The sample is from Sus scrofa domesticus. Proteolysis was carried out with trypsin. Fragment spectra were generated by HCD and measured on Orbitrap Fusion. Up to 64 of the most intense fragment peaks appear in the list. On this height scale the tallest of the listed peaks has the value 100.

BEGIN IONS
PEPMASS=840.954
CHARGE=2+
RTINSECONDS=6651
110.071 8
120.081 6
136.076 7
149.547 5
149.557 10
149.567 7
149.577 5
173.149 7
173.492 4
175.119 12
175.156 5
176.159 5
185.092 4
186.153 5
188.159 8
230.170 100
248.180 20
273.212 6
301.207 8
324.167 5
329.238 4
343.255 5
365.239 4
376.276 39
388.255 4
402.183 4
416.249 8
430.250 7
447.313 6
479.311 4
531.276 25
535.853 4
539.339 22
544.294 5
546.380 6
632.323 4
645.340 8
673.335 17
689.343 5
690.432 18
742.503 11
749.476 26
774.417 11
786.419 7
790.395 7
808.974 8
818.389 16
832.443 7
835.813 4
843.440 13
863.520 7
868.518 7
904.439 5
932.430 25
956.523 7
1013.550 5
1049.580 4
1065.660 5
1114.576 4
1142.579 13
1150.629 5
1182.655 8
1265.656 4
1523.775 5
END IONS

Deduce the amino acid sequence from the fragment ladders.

In neutral form, the 2+ precursor at m/z 840.954 has a mass of 1679.893 Da.

y ladder, starting at 19.018 for water plus a proton, read from the C-terminus:
y1 376.276: +357.258 = K(+229.16)
y2 539.339: +163.063 = Y
y4 749.476: +210.137 = a gap that may be L/I + P (this step gives no order)
y5 863.520: +114.044 = N
y ion 1049.580: +186.060 = a gap that may be W, or A + D, or E + G (this step gives no order)
y ion 1150.629: +101.049 = T
y ion 1265.656: +115.027 = D
Step from the last y ion to MH+: 415.24 = W with the terminal +229.16

b ladder as read from the N-terminus, with a proton (1.007) as the base:
b1 416.249: +415.242 = W with the terminal +229.16
b2 531.276: +115.027 = D
b3 632.323: +101.047 = T
b4 689.343: +57.020 = G
b5 818.389: +129.046 = E
b6 932.430: +114.041 = N

Sequence with mass gaps: [+229.1629]-WDTGEN(210.137 Da)YK[+229.1629].

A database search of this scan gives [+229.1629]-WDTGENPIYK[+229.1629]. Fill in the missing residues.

The gap of 210.137 is PI, calculated 210.137.
The peptide's calculated mass is 1679.892 Da.

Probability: 0.99
Fragment matches: 136.076 [Y immonium], 230.170 [whole tag], 376.276 [y(1)], 388.255 [a(1)], 416.249 [b(1)], 531.276 [b(2)], 539.339 [y(2)], 632.323 [b(3)], 689.343 [b(4)], 749.476 [y(4)], 790.395 [a(5)], 818.389 [b(5)], 832.443 [prec-NH3²⁺], 863.520 [y(5)], 904.439 [a(6)], 932.430 [b(6)], 1049.580 [y(7)], 1150.629 [y(8)], 1265.656 [y(9)]
Another precursor seems to contribute: [+229.1629]-AENEIGIGEPSLPSRPVVAK[+229.1629], 3+, precursor 841.15. Ions: 430.250 [b(2)], 447.313 [y(2)], 544.294 [b(3)], 546.380 [y(3)], 673.335 [b(4)], 742.503 [y(5)], 786.419 [b(5)], 843.440 [b(6)], 956.523 [b(7)], 1013.550 [b(8)]